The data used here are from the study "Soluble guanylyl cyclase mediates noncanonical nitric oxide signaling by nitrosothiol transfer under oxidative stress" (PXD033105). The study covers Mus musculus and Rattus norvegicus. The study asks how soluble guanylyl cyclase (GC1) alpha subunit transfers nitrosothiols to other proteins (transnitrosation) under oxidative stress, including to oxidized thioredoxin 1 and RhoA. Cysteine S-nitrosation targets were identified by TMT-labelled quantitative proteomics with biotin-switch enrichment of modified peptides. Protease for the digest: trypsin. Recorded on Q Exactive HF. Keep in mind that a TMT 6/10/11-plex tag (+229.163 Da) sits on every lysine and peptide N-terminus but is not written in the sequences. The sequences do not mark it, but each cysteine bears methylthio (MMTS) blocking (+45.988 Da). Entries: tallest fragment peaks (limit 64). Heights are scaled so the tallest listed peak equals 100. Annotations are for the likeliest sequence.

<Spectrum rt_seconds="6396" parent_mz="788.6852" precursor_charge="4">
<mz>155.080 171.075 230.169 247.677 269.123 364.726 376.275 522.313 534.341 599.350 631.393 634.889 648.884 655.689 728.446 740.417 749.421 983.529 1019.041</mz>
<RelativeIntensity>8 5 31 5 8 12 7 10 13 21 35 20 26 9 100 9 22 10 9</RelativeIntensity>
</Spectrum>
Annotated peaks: 376.28 (y1), 534.34 (y3), 631.39 (y4), 728.45 (y5), 364.73 (y5 2+), 522.31 (b7 2+), 599.35 (b9 2+), 648.88 (b10 2+), 749.42 (b13 2+), 740.42 (b13-H2O 2+), 155.08 (int(PG)), 269.12 (int(GGPG)), 230.17 (tag ion)
Putative peptide: KTGSPGGPGVGGSPGGGAAGASTSLPPSAK (90%)
Modified residues: only the fixed ones; Calculated mass: 3150.7242 Da; Error: -4.0 ppm; Bond coverage: 8 of 29; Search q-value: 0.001; Protein's organism: Rattus norvegicus; Precursor neutral mass: 3150.712 Da; Residues whose order the peaks leave open: K1-G7, P8-G9, G11-S13, P14-L25, S28-A29